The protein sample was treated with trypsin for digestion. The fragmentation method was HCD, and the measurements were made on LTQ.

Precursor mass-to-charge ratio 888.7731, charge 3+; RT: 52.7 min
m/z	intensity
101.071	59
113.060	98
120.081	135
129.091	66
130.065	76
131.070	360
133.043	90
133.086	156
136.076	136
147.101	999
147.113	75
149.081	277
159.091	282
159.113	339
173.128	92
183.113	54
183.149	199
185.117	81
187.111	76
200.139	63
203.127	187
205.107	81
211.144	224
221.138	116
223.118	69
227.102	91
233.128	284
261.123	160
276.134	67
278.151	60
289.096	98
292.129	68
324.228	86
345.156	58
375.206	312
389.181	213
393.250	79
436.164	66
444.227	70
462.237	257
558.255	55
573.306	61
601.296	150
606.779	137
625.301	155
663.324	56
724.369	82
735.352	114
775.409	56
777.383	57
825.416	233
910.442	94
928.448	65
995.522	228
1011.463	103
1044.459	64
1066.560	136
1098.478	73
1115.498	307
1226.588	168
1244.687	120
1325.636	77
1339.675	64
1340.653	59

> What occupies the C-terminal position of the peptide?
That is lysine (K).

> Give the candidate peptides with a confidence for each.
FPENLPSDSGAPLLC(+57.02)AGITVYSPMK
Confidence: confident

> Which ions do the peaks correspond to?
120.081 F immonium, 133.043 C(cam) immonium, 136.076 Y immonium, 147.113 y1, 261.123 y2-NH3, 278.151 y2, 289.096 int C(+57.02)AG, 324.228 int PLL, 345.156 int LC(+57.02)A, 375.206 y3, 444.227 y4-H2O, 462.237 y4, 573.306 a5, 601.296 b5, 625.301 y5, 724.369 y6, 775.409 y14^2+, 825.416 y7, 995.522 y9, 1044.459 b10, 1066.560 y10, 1098.478 b11-NH3, 1115.498 b11, 1226.588 y11, 1325.636 b13, 1339.675 y12

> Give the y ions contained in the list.
y1, y2, y3, y4, y5, y6, y7, y9, y10, y11, y12 and y14.

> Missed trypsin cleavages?
Missed sites: 0.

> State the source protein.
Probable cinnamyl alcohol dehydrogenase 9 (CAD9, P42734), residues 152 to 176.

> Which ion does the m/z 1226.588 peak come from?
m/z 1226.588, ion y11, the last 11 residues (CAGITVYSPMK), charge 1+.